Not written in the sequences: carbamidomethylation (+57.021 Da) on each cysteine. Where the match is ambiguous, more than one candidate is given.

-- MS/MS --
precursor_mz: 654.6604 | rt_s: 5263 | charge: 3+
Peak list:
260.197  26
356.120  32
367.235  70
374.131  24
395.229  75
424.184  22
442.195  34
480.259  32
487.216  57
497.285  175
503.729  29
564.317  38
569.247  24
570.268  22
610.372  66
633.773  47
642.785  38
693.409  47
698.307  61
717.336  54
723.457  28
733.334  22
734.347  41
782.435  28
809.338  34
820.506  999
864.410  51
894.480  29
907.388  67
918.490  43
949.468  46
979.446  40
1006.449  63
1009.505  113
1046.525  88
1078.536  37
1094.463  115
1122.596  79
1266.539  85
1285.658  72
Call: LPSDTYYLDNSPHALAGK
Probability correct: 90%
Modified residues: none
Elemental formula: C88H132N22O29
Calculated mass: 1960.9531 Da
From protein: Ferredoxin-fold anticodon binding domain-containing protein (BN1205_008710, V5B1C6)
Residues: 393-410
Stretches of unproven order: L1-Y6, N10-S11, P12-K18
Fragment matches:
| m/z | ion |
|---|---|
| 693.409 | y7 |
| 894.480 | y9 |
| 1009.505 | y10 |
| 1122.596 | y11 |
| 1285.658 | y12 |

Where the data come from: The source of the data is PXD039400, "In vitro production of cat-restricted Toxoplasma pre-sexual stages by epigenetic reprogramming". Species listed for the study: Homo sapiens and Toxoplasma gondii RH. Conditions of this sample: strain: RH AP2XII-1 mAID / AP2XI-2 mAID; material: infected human foreskin fibroblast cells; genotype: AP2XII-1 and AP2XI-2 conditional double knockdown (auxin-inducible degron); treatment: indole-3-acetic acid (AP2 depletion); time: 48 h; medium: DMEM with 10% fetal bovine serum. The proteins were cleaved with trypsin. The mass spectrometer was Q Exactive HF.